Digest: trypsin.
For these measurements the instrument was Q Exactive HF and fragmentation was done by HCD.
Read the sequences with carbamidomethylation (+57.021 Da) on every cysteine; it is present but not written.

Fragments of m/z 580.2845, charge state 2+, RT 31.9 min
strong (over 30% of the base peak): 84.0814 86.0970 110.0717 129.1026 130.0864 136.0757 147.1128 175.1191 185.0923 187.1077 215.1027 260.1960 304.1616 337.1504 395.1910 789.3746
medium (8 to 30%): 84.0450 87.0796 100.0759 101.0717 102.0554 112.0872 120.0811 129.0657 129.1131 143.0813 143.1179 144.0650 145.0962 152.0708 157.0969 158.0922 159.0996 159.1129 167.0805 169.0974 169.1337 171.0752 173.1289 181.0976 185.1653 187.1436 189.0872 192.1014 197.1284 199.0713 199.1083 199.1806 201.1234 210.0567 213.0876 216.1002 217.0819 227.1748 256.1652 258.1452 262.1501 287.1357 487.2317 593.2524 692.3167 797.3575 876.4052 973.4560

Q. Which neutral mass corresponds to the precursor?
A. 1158.554 Da; that is (m/z − 1.00728) times 2.

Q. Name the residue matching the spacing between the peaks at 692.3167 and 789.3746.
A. The difference is 97.0579, which corresponds to proline (P), residue mass 97.0528.

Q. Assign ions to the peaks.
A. y1 +R 175.1191, y2 +S 262.1501, y5 +SED 593.2524, y6 +V 692.3167, y7 +P 789.3746, y7^2 395.1910, y8 +S 876.4052, y9 +P 973.4560, y9^2 487.2317, b2 +VS 187.1077, y1-NH3 158.0922, b2-H2O 169.0974, a2 159.1129, a3 256.1652, imm E-H2O 84.0450, imm E 102.0554, imm R-NH3 112.0872, imm R 129.1131

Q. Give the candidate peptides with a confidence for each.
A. VSPSPVSEDSR
Estimated probability: 0.99

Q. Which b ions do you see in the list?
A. b2.

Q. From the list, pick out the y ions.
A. y1, y2, y5, y6, y7, y8 and y9.

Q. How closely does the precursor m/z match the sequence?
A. Theoretical m/z = 580.2831, thus error = +2.4 ppm.